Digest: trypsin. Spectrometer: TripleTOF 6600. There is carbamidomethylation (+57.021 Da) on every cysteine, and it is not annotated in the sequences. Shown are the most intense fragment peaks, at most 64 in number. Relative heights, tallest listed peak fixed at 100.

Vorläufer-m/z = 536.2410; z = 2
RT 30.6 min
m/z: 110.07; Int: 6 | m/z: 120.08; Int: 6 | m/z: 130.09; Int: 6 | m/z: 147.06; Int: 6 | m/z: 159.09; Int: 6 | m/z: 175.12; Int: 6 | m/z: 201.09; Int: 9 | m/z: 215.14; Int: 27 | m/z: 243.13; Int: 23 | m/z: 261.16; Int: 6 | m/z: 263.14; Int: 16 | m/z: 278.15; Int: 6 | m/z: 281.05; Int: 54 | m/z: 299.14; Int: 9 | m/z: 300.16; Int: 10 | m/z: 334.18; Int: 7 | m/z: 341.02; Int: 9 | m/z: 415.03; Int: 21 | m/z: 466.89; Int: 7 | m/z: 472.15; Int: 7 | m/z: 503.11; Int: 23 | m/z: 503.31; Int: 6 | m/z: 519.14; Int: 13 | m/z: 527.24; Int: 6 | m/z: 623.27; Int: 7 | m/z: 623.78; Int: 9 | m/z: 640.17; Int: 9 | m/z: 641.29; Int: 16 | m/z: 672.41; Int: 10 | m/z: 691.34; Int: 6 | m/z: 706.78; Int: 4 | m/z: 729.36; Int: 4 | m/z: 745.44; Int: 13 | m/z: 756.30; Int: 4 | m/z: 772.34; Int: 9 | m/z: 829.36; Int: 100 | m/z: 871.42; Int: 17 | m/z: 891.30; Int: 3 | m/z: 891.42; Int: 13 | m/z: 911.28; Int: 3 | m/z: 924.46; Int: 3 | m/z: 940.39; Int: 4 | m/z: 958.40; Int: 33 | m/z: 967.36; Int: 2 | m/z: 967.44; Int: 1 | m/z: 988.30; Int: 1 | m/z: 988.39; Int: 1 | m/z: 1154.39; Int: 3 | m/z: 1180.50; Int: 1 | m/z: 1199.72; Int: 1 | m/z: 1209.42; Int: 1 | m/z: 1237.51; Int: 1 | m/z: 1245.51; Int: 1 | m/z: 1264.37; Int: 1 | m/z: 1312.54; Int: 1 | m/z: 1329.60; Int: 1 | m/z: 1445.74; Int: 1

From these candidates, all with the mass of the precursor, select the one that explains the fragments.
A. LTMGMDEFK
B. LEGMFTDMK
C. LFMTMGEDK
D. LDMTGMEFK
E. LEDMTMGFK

Final answer: B, LEGMFTDMK. Matched b and y ions: 2 for A, 7 for B, 2 for C, 1 for D and 3 for E.

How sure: high, 90%
Peak labels: y7 829.36, y8 958.40, a2 215.14, b2 243.13, y5 641.29, b3 300.16, y6 772.34, parent-H2O++ 527.24, immonium F 120.08, y2 278.15, y8-H2O 940.39